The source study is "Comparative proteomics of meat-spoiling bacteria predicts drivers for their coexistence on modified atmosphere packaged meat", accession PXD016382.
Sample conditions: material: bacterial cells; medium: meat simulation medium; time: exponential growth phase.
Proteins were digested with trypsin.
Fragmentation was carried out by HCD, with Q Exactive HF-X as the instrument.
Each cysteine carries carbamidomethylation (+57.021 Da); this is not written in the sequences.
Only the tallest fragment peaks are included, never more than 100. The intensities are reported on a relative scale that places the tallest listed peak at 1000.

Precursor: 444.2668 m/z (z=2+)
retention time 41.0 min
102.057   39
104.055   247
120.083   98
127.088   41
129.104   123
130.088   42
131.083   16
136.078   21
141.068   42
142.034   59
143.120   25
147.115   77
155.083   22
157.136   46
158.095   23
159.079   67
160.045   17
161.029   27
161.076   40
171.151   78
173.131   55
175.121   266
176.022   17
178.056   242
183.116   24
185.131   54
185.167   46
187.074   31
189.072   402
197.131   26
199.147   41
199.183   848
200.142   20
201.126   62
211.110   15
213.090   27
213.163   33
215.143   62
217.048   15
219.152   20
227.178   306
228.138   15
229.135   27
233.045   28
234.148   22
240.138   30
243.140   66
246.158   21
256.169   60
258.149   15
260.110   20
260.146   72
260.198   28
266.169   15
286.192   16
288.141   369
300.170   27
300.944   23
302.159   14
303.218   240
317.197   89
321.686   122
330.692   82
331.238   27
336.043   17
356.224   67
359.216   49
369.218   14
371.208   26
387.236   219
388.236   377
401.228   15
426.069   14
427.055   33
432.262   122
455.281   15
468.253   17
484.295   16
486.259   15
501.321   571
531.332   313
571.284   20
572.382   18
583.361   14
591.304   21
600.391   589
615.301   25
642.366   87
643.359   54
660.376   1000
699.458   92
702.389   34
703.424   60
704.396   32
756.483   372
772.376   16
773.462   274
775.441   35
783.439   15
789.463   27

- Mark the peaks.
  y1+ +R = 175.121 | y2+ +A = 246.158 | y3+ +A = 317.197 | y4+ +A = 388.236 | y5+ +L = 501.321 | y6+ +V = 600.391 | y7+ +V = 699.458 | y8+ +G = 756.483 | b2+ +MG = 189.072 | b3+ +V = 288.141 | y1-NH3+ = 158.095 | y2-NH3+ = 229.135 | y3-NH3+ = 300.170 | y4-NH3+ = 371.208 | y5-NH3+ = 484.295 | y6-NH3+ = 583.361 | a2+ = 161.076 | a3+ = 260.146 | GVV internal = 256.169 | M immonium = 104.055

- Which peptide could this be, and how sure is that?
  MGVVLAAAR
Reliability: 99%
Not ruled out: none